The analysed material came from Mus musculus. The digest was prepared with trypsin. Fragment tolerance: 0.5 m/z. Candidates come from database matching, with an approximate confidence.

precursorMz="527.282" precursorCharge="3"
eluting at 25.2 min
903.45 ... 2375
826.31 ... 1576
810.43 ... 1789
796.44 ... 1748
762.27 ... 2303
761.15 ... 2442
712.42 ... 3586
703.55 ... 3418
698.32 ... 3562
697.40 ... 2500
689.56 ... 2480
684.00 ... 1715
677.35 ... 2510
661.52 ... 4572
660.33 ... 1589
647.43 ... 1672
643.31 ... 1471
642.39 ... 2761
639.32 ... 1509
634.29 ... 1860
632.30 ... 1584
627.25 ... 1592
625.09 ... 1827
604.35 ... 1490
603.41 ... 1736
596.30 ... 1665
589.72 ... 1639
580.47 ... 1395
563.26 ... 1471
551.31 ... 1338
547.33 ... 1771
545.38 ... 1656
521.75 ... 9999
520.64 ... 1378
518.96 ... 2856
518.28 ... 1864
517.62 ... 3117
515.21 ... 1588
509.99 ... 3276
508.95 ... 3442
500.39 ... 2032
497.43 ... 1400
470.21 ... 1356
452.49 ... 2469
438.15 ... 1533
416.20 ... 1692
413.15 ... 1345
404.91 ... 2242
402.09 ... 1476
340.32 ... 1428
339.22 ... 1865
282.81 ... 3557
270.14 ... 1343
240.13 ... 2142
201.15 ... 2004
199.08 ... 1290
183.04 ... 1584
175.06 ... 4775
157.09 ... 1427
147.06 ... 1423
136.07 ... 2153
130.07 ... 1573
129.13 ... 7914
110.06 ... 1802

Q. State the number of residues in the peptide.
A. Residues: 15.

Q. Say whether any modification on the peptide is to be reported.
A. No reportable modification.

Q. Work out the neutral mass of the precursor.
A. Neutral mass = 3 × (m/z − 1.00728) = 1578.824 Da.

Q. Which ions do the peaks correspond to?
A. 175.06 (y1) | 508.95 (y10++) | 684.00 (y13++) | 712.42 (y14++) | 282.81 (b5++) | 603.41 (b12++) | 639.32 (b13++) | 703.55 (b14++) | 157.09 (y1-H2O) | 129.13 (a1) | 339.22 (y7++ or b6++) | 452.49 (b8++ or y9++) | 515.21 (y5-H2O or b10-H2O++) | 677.35 (b6 or y7) | 903.45 (b8 or y9)

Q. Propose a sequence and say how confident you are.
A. RGPPRIPEGSSAAER
Assignment confidence: 99%
Not ruled out: none